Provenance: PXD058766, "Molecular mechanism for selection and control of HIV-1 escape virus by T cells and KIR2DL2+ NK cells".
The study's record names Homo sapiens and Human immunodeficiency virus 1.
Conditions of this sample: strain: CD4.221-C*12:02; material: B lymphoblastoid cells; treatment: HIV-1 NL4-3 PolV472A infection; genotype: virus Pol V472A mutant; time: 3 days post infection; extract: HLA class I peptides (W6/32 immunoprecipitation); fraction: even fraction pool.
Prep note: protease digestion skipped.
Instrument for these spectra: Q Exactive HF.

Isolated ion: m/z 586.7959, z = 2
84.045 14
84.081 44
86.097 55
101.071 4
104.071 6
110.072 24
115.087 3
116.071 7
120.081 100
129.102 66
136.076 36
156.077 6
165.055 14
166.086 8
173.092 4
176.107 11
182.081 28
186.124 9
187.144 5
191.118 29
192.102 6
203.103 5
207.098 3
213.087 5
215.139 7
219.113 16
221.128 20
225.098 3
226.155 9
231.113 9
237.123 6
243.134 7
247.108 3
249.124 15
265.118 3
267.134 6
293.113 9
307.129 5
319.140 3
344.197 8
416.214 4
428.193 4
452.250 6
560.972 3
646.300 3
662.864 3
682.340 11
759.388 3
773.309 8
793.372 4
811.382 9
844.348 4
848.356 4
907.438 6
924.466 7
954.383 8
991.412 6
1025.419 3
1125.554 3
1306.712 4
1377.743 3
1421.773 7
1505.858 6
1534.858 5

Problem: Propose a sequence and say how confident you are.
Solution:
1. FTIETEGKTF (99%)

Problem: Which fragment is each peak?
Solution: 166.086 (y1 +F) | 267.134 (y2 +T) | 452.250 (y4 +GK) | 682.340 (y6 +TE) | 811.382 (y7 +E) | 924.466 (y8 +I) | 249.124 (b2 +FT) | 793.372 (y7-H2O) | 907.438 (y8-NH3) | 231.113 (b2-H2O) | 344.197 (b3-H2O) | 221.128 (a2) | 416.214 (int. TEGK) | 84.045 (Imm-E-H2O) | 84.081 (Imm-K-NH3) | 86.097 (Imm-L/I) | 120.081 (Imm-F)